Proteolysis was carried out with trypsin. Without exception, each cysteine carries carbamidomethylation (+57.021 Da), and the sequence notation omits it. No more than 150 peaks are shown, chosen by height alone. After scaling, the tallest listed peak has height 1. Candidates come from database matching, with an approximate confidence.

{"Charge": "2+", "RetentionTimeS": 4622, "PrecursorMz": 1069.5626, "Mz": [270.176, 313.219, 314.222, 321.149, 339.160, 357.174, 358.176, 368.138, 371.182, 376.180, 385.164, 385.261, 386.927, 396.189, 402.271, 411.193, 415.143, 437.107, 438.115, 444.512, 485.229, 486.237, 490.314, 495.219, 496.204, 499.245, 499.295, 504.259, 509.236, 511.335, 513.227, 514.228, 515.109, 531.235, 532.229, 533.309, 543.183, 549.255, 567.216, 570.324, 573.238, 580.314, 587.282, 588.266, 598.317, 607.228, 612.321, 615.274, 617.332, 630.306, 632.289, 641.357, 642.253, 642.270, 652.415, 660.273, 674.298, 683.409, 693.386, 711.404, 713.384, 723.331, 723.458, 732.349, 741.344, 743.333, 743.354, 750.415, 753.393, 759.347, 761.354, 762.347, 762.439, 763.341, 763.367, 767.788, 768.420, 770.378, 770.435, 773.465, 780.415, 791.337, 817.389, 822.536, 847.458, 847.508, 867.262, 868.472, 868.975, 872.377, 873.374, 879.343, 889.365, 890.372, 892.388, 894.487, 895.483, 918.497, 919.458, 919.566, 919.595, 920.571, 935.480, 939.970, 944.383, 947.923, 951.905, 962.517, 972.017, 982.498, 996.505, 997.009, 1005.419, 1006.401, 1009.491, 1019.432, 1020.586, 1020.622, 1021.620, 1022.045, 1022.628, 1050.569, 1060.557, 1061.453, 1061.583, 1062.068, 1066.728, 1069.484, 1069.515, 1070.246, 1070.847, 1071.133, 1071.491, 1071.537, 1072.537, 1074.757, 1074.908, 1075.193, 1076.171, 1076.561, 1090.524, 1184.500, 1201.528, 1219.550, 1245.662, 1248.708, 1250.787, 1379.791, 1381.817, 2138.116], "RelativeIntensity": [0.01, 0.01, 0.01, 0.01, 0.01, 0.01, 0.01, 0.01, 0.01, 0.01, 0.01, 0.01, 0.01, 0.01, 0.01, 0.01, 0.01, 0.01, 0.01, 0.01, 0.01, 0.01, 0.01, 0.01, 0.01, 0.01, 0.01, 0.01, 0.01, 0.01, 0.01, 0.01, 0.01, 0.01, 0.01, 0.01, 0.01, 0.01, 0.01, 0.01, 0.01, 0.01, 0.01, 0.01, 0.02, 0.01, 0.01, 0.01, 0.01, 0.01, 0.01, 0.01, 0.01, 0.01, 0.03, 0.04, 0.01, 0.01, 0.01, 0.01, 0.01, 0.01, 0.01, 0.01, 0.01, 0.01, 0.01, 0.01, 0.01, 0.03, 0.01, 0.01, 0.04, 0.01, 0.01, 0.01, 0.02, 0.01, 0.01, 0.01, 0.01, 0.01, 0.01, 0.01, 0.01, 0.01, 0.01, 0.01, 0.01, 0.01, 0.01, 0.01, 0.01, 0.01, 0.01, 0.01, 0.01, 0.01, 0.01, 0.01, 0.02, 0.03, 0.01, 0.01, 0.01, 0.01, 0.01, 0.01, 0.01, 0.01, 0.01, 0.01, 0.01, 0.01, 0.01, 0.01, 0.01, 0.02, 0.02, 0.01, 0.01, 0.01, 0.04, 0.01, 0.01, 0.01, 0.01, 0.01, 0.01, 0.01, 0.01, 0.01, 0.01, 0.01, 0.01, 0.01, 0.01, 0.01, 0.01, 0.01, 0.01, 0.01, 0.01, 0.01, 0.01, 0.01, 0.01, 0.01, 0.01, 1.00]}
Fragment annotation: 402.271 = y4+; 652.415 = y6+; 723.458 = y7+; 919.566 = y9+; 1020.622 = y10+; 1248.708 = y12+; 1379.791 = y13+; 868.472 = y16++; 531.235 = b5+; 660.273 = b6+; 759.347 = b7+; 1005.419 = b9+; 1219.550 = b11+; 939.970 = b18++; 996.505 = b19++; 385.164 = b4-H2O+; 513.227 = b5-H2O+; 642.270 = b6-H2O+; 741.344 = b7-H2O+; 872.377 = b8-H2O+; 873.374 = b8-NH3+; 1201.528 = b11-H2O+; 632.289 = a6+; 1060.557 = p-H2O++; 2138.116 = p+; 514.228 = b5-H2O+ 13C; 868.975 = y16++ 13C; 997.009 = b19++ 13C; 1021.620 = y10+ 13C; 1022.628 = y10+ 13C2
Candidate peptides:
#1 ESSVQEVMDLTPVAHLAAIK - 90%
Error: +0.8 ppm | Intensity explained: 65% | Backbone bonds with an ion: 13 of 19 | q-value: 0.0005